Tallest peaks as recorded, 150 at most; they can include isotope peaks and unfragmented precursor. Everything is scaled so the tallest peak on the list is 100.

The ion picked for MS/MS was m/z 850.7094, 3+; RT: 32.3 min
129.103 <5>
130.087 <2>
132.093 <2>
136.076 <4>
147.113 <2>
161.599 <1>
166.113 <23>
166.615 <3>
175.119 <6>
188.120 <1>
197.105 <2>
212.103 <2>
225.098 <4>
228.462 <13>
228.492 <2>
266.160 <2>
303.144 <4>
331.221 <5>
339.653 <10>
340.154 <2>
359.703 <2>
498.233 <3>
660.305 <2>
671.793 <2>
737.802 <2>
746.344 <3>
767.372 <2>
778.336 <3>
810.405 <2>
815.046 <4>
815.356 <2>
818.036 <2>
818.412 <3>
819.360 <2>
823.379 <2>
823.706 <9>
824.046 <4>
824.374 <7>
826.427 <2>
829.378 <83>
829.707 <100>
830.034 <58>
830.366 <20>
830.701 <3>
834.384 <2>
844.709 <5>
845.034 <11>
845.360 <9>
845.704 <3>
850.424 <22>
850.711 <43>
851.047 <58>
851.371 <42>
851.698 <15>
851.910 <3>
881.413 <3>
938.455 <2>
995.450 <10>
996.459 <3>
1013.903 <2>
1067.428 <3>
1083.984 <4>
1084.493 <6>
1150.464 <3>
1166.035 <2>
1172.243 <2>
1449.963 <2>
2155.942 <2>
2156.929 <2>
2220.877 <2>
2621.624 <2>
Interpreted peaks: 136.076 [Y immonium], 166.113 [y2^2+], 166.615 [y2^2+ isotope], 175.119 [y1], 303.144 [b2-NH3], 331.221 [y2], 339.653 [y5^2+], 340.154 [y5^2+ isotope], 498.233 [b9^2+], 767.372 [b7], 778.336 [y12^2+], 829.378 [precursor-CH4SO^3+], 829.707 [precursor-CH4SO^3+ isotope], 830.034 [precursor-CH4SO^3+ 2nd isotope], 830.366 [precursor-CH4SO^3+ 3rd isotope], 844.709 [precursor-H2O^3+], 845.034 [precursor-NH3^3+], 850.711 [precursor^3+], 851.047 [precursor^3+ isotope], 881.413 [b8], 995.450 [b9], 996.459 [b9 isotope], 1067.428 [y8-NH3]
Proposed peptide: YRTTSSANNPNLM[Oxidation]YQDECDRR (prob. 90%)
PTMs: oxidation on M13
Chemical formula: C102H160N34O39S2
Theoretical neutral mass: 2549.1023 Da
Mass error: +1.6 ppm
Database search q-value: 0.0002
Taxon: Homo sapiens

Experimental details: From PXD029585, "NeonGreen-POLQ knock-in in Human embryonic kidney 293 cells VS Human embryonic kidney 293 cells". This one is from Homo sapiens. The sample: strain: HEK-293T; material: nuclear extract; extract: mNeonGreen-Trap immunoprecipitation. The peptides result from digestion with trypsin. Mass spectrometer: Orbitrap Exploris 480. Fragmentation method: HCD.